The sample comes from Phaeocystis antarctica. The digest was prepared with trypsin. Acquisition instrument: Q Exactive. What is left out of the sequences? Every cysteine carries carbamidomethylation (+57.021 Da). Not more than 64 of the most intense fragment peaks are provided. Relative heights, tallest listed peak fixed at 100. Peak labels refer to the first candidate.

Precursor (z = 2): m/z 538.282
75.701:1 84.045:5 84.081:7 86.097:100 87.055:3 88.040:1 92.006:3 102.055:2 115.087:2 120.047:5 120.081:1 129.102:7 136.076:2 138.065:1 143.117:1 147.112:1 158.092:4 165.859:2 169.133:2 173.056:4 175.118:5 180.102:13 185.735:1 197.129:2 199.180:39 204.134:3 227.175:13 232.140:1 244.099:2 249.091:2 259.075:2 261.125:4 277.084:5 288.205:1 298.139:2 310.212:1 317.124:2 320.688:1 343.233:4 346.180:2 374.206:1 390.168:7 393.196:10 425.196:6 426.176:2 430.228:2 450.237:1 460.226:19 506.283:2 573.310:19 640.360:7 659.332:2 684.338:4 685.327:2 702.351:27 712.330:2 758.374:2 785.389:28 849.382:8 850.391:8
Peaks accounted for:
y1 +R	175.118
y2 +G	232.140
y3 +N	346.180
y4 +N	460.226
y5 +I	573.310
y6 +E	702.351
y7 +M(+15.99)	849.382
y7(2+)	425.196
b2 +LL	227.175
b3 +M(+15.99)	374.206
y1-17	158.092
y6-18	684.338
y6-17	685.327
y7-64	785.389
y7-64(2+)	393.196
b3-64	310.212
a2	199.180
parent-64(2+)	506.283
internal-M(+15.99)E-28	249.091
internal-M(+15.99)E-18	259.075
internal-LM(+15.99)	261.125
internal-M(+15.99)E	277.084
internal-LM(+15.99)E	390.168
imm(E-18)	84.045
imm(L/I)	86.097
imm(N)	87.055
imm(E)	102.055
y7 M+1	850.391
What it could be: {"LLM(+15.99)EINNGR": "confident"}
Elemental formula: C44H78N14O15S; Cleavages seen: 7 of 8; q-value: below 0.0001; From protein: Uncharacterized protein (PANT1444_LOCUS19382, A0A7S0I1K4); Position in protein: 184-192; Organism: Phaeocystis antarctica; Measured neutral mass: 1074.549 Da; Order not fixed by the main ion series: none